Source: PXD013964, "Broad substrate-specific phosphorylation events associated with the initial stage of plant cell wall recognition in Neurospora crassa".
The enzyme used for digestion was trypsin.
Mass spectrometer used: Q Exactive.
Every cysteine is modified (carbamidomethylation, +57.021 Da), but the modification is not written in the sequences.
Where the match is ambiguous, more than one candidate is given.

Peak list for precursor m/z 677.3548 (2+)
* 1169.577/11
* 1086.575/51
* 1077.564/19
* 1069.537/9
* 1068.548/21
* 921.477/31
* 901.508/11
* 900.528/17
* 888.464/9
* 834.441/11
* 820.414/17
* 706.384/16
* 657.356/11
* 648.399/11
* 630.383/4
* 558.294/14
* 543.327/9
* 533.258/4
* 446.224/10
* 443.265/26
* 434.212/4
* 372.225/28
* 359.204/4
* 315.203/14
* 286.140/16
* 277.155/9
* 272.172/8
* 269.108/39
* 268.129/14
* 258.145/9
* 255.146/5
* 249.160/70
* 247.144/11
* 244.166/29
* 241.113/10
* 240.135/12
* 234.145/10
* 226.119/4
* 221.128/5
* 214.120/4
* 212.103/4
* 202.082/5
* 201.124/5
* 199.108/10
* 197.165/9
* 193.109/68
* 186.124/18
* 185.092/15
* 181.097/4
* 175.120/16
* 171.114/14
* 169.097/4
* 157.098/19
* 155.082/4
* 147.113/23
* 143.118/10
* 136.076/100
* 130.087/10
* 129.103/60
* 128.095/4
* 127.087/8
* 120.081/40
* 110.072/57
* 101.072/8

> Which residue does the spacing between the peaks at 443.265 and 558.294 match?
The distance between the peaks is 115.029, which fits the residue mass of aspartate (D), 115.027.

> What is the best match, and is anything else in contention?
YIGSLYVDAGPAK (confidence 99%)

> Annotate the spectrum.
129.10 y1-H2O
130.09 y1-NH3
136.08 Y immonium
147.11 y1
201.12 y2-NH3
226.12 int AGP
240.14 int IGS-H2O
249.16 a2
258.15 int IGS
277.16 b2
286.14 int VDA
315.20 y3
372.23 y4
443.27 y5
558.29 y6
657.36 y7
820.41 y8
1077.56 y11

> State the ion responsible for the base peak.
m/z: 136.076 | Ion: Y immonium | Description: the immonium ion of tyrosine

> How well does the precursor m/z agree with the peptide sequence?
m/z (calc) = 677.3561; error = -1.9 ppm.